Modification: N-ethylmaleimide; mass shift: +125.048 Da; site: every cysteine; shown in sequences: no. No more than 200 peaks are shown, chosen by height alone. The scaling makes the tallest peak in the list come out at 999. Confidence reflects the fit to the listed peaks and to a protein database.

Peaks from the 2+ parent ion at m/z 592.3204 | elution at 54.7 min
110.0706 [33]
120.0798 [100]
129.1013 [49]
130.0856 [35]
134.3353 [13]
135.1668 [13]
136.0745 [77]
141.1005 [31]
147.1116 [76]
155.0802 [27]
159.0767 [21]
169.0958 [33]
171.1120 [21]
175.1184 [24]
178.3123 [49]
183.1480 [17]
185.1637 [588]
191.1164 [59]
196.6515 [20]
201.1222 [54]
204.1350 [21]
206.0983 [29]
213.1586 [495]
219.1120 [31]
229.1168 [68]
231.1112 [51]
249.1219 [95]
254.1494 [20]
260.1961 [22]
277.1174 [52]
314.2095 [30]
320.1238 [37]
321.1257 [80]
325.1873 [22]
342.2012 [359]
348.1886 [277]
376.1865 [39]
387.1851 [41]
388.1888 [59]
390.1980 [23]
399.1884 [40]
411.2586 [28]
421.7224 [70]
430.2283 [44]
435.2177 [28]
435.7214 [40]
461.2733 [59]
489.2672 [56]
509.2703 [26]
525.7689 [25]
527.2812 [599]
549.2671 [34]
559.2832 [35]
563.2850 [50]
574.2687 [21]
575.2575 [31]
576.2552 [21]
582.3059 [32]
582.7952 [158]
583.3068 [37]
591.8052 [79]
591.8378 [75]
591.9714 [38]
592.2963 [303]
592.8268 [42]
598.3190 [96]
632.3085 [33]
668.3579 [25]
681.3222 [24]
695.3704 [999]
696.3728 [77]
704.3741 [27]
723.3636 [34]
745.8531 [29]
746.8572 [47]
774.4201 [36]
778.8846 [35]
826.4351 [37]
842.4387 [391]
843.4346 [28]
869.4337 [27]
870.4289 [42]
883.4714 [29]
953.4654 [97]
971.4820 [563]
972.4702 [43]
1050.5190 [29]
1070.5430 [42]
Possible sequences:
1) LVEFPAPPGEK (prob. 99%)
Formula: C56H86N12O16
Theoretical neutral mass: 1182.6285 Da
Precursor error: -1.9 ppm
Intensity explained: 70%
Bond coverage: 8 of 10
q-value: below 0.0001
Observed mass: 1182.626 Da
Peptide ends: one end was not made by the enzyme
Order not fixed by the main ion series: P8-E10
Labelled peaks: y7 = 695.3704, y5 = 527.2812, a2 = 185.1637, y9 = 971.4820, b2 = 213.1586, y8 = 842.4387, b3 = 342.2012, y7^2+ = 348.1886, immonium F = 120.0798, y9-18 = 953.4654, y6 = 598.3190, int(EF-28) = 249.1219, y7 isotope = 696.3728, y1 = 147.1116, y8^2+ = 421.7224, int(VE) = 229.1168, a4 = 461.2733, b4 = 489.2672, int(VE-28) = 201.1222, int(EF) = 277.1174, y1-18 = 129.1013, y4 = 430.2283, y10 = 1070.5430, int(VEF) = 376.1865, y1-17 = 130.0856, int(PAPPGE) = 549.2671, int(PA) = 169.0958, int(PA-28) = 141.1005, a3 = 314.2095, y8 isotope = 843.4346, int(PG) = 155.0802, y5-18 = 509.2703

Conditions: Species in the dataset: Yarrowia lipolytica and Rhodotorula toruloides. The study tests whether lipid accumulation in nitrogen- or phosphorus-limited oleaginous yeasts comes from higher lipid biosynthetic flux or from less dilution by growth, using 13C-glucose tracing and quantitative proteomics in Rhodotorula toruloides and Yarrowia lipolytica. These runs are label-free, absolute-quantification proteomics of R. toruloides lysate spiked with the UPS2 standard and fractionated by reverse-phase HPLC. The sample: strain: IFO0880; material: cells; method: label-free data-dependent acquisition, Orbitrap Fusion Lumos. Digestion of the proteins employed trypsin. Fragmentation = HCD.